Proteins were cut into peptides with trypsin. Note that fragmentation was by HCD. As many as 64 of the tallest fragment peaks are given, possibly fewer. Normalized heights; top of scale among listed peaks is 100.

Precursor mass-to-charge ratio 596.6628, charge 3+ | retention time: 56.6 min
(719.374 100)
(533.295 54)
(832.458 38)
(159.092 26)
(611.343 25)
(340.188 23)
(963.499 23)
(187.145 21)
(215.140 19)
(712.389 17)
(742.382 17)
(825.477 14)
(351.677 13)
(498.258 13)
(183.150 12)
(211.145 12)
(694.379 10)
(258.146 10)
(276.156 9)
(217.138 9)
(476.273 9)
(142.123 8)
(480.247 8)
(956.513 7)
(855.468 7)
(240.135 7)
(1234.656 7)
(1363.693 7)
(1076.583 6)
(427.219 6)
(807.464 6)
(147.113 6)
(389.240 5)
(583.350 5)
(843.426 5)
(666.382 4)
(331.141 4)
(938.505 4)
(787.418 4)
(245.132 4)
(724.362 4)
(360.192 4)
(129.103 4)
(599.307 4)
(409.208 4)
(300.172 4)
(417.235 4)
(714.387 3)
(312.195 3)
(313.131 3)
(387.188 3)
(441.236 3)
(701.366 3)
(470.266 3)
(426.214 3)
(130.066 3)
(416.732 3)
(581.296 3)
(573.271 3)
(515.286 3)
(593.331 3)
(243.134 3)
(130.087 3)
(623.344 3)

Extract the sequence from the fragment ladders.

The neutral mass is 1786.967 Da for the 3+ precursor at m/z 596.6628.

Series: y; read from: C-terminus; start: water plus a proton (19.018):
y1 147.113: +128.095 = K
y2 276.156: +129.043 = E
y3 389.240: +113.084 = L/I
y4 476.273: +87.033 = S
y5 533.295: +57.022 = G
y6 719.374: +186.079 = W
y7 832.458: +113.084 = L/I
y8 963.499: +131.041 = M
y9 1076.583: +113.084 = L/I
y11 1234.656: +158.073 = tentatively A + S, or G + T, order unknown
y12 1363.693: +129.037 = E
The whole peptide (MH+) lies 424.28 above the last y ion, matching residues left unassigned

b series from the N-terminal end, starting value H+ (1.007):
b2 215.140: +214.133 = tentatively L/I + T, order unknown
b3 312.195: +97.055 = P
b? 712.389: +400.194 = residues left unassigned
b? 825.477: +113.088 = L/I
b? 956.513: +131.036 = M

b 312.195 plus y 1363.693 differs from the neutral mass plus two protons by 113.09 = L/I

What the steps support is <gap 214.133>PLE<gap 158.073>LMLWGSLEK; they leave the rest open. Each L may be isoleucine.

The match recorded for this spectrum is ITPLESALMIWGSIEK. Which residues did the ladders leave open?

The gap of 214.133 is IT, calculated 214.132.
The gap of 158.073 is SA, calculated 158.069.
The whole peptide comes to 1786.954 Da, against 1786.967 measured.

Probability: 99%
Peak labels:
mz,ion
129.103,y1-18
130.087,y1-17
147.113,y1
159.092,immonium W
183.150,internal-PL-28
187.145,a2
211.145,internal-PL
215.140,b2
217.138,internal-LM-28
243.134,internal-LE
245.132,internal-LM
258.146,y2-18
276.156,y2
300.172,internal-IW
312.195,b3
313.131,internal-WGS-18
331.141,internal-WGS
340.188,internal-PLE
351.677,y6-17(2+)
360.192,y6(2+)
387.188,internal-GSIE
389.240,y3
416.732,y7(2+)
427.219,internal-PLES
441.236,internal-TPLE
476.273,y4
498.258,internal-PLESA
515.286,y5-18
533.295,y5
611.343,internal-PLESAL
623.344,b6-18
694.379,b7-18
701.366,y6-18
712.389,b7
719.374,y6
787.418,y14(2+)
807.464,b8-18
825.477,b8
832.458,y7
938.505,b9-18
956.513,b9
963.499,y8
1076.583,y9
1234.656,y11
1363.693,y12